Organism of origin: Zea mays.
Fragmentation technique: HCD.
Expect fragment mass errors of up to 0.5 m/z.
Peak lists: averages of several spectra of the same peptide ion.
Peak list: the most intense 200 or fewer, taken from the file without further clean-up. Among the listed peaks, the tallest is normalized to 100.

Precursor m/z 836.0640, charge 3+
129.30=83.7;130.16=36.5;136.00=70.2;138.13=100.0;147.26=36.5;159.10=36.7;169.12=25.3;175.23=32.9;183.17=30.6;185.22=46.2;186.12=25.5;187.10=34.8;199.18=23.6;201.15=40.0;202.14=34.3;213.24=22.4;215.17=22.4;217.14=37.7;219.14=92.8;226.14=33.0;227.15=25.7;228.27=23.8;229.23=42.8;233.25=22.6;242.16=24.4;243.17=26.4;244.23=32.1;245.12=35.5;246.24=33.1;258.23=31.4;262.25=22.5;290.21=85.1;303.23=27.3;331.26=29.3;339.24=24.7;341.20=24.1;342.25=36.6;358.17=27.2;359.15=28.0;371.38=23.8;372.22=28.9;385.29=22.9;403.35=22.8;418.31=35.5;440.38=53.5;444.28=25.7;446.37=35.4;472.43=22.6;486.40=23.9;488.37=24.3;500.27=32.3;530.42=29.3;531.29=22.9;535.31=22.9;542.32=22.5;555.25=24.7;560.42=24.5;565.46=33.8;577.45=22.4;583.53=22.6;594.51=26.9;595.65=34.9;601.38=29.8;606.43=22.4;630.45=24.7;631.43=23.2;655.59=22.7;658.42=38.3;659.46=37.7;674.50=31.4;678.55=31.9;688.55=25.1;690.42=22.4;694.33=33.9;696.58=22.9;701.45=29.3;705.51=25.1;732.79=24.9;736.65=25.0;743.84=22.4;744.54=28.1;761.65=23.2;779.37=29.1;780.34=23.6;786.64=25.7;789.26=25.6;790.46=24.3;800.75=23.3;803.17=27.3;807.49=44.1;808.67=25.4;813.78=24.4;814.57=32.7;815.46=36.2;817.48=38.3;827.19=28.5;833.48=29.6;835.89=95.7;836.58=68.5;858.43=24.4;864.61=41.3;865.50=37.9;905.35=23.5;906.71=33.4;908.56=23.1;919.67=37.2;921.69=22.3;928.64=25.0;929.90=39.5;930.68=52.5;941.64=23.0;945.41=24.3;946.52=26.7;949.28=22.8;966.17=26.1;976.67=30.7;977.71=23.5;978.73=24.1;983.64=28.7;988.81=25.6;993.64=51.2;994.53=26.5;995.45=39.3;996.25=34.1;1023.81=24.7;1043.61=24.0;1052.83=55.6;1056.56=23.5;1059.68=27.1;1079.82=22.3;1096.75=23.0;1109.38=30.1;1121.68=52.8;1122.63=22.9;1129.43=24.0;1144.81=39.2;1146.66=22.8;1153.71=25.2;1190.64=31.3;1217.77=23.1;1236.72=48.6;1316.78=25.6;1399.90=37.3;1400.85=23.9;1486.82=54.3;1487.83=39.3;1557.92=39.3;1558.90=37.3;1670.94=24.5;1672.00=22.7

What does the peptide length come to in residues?
Residue count: 22.

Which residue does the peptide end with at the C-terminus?
Lysine (K).

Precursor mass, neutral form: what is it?
It is 2505.170 Da, since (m/z − 1.00728) × 3 gives that value.

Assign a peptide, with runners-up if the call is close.
AM[Oxidation]ALNMGMLASYDQSVELFRDK
Estimated confidence: 99%
Alternatives: none

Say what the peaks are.
147.26	y1
262.25	y2
418.31	y3
565.46	y4
678.55	y5
807.49	y6
906.71	y7
993.64	y8
1121.68	y9
1236.72	y10
1399.90	y11
1486.82	y12
1557.92	y13
779.37	y13²⁺
1670.94	y14
929.90	y16²⁺
995.45	y17²⁺
1052.83	y18²⁺
1109.38	y19²⁺
1144.81	y20²⁺
219.14	b2
290.21	b3
403.35	b4
705.51	b7
201.15	b2-H2O
385.29	b4-H2O
808.67	y6 isotope
994.53	y8 isotope
1122.63	y9 isotope
1400.85	y11 isotope
1487.83	y12 isotope
1558.90	y13 isotope
1672.00	y14 isotope

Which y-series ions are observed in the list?
y1, y2, y3, y4, y5, y6, y7, y8, y9, y10, y11, y12, y13, y14, y16, y17, y18, y19 and y20.

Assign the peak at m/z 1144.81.
m/z 1144.81 is due to y20²⁺, that is, the last 20 residues (ALNMGMLASYDQSVELFRDK), charge 2+.

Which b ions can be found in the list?
b2, b3, b4 and b7.